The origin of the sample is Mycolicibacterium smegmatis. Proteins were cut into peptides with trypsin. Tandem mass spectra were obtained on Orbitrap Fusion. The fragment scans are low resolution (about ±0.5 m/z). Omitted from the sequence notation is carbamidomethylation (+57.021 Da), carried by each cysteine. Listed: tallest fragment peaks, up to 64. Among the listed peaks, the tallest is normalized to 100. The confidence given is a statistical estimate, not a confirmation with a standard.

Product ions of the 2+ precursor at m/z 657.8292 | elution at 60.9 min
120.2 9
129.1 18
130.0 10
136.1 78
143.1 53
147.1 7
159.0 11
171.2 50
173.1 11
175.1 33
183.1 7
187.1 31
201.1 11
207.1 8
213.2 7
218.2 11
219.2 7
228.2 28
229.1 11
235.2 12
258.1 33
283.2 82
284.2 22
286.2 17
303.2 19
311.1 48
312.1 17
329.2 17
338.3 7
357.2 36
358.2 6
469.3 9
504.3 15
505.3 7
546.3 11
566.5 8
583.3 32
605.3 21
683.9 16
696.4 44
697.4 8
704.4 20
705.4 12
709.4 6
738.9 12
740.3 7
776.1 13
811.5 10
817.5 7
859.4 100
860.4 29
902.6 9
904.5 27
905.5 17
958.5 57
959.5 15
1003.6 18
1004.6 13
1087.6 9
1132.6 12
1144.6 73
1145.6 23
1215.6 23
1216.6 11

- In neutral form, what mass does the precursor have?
  1313.644 Da; that is (m/z − 1.00728) times 2.

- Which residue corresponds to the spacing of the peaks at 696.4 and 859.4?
  With a residue mass of 163.1, tyrosine (Y) matches the gap of 163.0.

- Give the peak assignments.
  136.1 = Y immonium, 143.1 = a_2, 171.2 = b_2, 175.1 = y_1, 228.2 = b_3, 329.2 = a_4, 338.3 = y_2, 357.2 = b_4, 358.2 = b_4 M+1, 469.3 = y_3, 583.3 = y_4, 696.4 = y_5, 697.4 = y_5 M+1, 704.4 = a_7, 859.4 = y_6, 860.4 = y_6 M+1, 958.5 = y_7, 1087.6 = y_8, 1144.6 = y_9, 1145.6 = y_9 M+1, 1215.6 = y_10, 1216.6 = y_10 M+1

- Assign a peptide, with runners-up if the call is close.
  VAGEVYLNMYR
Confidence: 0.99

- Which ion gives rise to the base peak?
  That's y_6 at m/z 859.4, in other words the last 6 residues (YLNMYR), charge 1+.

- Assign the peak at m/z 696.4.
  The peak at m/z 696.4 belongs to y_5, i.e. the last 5 residues (LNMYR), charge 1+.

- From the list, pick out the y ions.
  y1, y2, y3, y4, y5, y6, y7, y8, y9 and y10.

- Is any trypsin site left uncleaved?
  No missed sites.